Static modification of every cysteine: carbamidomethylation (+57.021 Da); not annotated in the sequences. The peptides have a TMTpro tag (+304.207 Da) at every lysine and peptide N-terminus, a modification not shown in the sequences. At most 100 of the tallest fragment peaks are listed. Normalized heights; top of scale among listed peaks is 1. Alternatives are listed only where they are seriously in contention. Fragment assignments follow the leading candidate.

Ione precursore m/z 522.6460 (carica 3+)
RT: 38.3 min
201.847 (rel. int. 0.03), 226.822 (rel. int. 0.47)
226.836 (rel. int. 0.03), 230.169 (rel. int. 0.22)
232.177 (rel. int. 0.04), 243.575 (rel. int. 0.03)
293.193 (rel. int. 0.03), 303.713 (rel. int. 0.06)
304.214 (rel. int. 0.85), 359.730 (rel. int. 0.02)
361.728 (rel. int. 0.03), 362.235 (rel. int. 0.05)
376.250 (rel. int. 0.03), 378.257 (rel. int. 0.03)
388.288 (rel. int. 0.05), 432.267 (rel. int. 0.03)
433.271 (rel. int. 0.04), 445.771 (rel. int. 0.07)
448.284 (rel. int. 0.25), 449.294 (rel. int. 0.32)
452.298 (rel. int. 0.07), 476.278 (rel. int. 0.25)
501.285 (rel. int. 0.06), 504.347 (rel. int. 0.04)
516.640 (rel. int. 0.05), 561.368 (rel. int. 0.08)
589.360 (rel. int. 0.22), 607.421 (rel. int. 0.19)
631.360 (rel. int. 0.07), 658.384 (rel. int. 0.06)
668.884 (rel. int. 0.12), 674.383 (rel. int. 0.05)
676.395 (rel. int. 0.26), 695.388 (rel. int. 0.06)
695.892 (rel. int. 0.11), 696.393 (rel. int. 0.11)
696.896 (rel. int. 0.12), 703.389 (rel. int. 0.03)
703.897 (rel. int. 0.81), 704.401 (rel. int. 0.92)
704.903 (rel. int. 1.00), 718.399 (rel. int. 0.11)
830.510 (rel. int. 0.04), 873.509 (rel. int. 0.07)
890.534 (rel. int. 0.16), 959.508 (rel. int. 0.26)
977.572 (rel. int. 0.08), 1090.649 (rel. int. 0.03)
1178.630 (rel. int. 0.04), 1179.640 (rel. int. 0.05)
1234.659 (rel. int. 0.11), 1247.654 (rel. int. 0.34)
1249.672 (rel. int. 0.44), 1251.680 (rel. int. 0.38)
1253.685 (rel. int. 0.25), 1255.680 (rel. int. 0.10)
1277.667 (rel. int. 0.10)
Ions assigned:
y2²⁺	304.214
y3²⁺	361.728
b1	362.235
y5²⁺	445.771
a2	448.284
b2	476.278
parent-H2O³⁺	516.640
a3	561.368
b3	589.360
y2	607.421
b4-H2O	658.384
b4	676.395
y5-NH3	873.509
y5	890.534
b7	959.508
y6	977.572
y7	1090.649
Best candidate: GNLSPADKR
Estimated probability: 99%
Precursor error: -1.3 ppm | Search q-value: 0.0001 | From protein: Probable outer membrane protein (ompA, Q6MK00) | Residues: 152-160 | Precursor neutral mass: 1564.916 Da | Stretches of unproven order: P5-A6, K8-R9

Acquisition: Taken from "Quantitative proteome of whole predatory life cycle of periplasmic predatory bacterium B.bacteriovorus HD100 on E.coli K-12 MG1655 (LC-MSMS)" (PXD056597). Origin (species): Bdellovibrio bacteriovorus HD100. Sample conditions: strain: HD100 and K-12 MG1655; material: cell pellet; genotype: wild type; medium: Ca/HEPES buffer. The protein sample was treated with trypsin for digestion. Instrument used: Orbitrap Fusion Lumos.